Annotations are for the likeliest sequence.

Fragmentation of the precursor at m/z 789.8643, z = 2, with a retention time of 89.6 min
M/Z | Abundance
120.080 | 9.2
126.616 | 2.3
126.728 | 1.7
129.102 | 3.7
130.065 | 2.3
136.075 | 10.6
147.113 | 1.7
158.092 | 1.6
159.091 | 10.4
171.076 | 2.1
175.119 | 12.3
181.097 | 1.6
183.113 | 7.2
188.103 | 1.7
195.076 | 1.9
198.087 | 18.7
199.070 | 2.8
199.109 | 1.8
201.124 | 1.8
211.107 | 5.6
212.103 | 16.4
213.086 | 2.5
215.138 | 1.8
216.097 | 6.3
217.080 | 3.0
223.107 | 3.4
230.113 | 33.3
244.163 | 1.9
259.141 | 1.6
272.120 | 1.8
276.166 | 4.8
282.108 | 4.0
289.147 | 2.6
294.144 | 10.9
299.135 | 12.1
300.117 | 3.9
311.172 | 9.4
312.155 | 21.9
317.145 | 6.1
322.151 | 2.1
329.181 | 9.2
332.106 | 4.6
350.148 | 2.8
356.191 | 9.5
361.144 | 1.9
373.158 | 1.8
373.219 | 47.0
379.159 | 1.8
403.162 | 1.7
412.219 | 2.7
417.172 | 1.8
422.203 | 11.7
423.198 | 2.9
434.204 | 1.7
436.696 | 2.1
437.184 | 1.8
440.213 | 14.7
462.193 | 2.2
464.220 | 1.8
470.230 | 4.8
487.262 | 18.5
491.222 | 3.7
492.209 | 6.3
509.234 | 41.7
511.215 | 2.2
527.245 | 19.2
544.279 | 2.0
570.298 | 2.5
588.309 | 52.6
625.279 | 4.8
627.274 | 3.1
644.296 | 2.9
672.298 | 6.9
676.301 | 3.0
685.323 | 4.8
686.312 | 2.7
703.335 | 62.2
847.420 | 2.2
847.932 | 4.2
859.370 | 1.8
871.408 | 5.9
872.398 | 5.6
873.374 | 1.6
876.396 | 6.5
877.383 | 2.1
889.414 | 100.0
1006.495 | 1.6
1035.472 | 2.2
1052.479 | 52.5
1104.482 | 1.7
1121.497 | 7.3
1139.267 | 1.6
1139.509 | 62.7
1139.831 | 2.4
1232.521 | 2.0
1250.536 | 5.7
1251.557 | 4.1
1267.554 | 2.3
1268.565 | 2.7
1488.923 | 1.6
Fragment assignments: y7 889.414; y9 1139.509; y6 703.335; y5 588.309; y8 1052.479; y3 373.219; b5-H2O 509.234; internal-TQ 230.113; b3 312.155; b5 527.245; internal-QS-H2O 198.087; y4 487.262; internal-NP 212.103; b4 440.213; y1 175.119; internal-TQS-H2O 299.135; b4-H2O 422.203; b3-H2O 294.144; Imm-Y 136.075; Imm-W 159.091; y3-NH3 356.191; internal-VTQ-H2O 311.172; internal-VTQ 329.181; y9-H2O 1121.497; a2 183.113; b6-H2O 672.298; internal-QS 216.097; internal-TQS 317.145; y7-H2O 871.408; y10-NH3 1250.536; b2 211.107; y2 276.166; y6-H2O 685.323; y4-NH3 470.230; y10-H2O++ 625.279; y11-NH3++ 676.301; internal-DT 217.080; internal-DT-H2O 199.070; internal-YW 350.148; y6-NH3 686.312; a4 412.219; y5-H2O 570.298; y7-NH3++ 436.696; internal-QSY 379.159; internal-VT 201.124; internal-SYW 437.184; internal-PT 199.109; internal-WDT 403.162; internal-QS-CO 188.103; internal-PT-H2O 181.097; y1-NH3 158.092; y2-NH3 259.141
Top hit: [Gln->pyro-Glu]-QVTQSYWDTNPTR [99%]
Theoretical neutral mass: 1577.7110 Da
Mass error: +1.9 ppm
Share of listed intensity explained: 85%
Backbone bonds with an ion: 11 of 12
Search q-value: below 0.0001
Protein's organism: Homo sapiens
Neutral mass: 1577.714 Da
Order not fixed by the main ion series: Q1-V2

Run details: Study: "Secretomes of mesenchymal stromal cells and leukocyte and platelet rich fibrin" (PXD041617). The sample was sourced from Homo sapiens. Experimental condition: material: L-PRF conditioned medium; extract: conditioned medium, 3 kDa ultrafiltration. Enzymatic digestion was performed using trypsin. Fragmentation by HCD; spectra measured on LTQ Orbitrap Elite.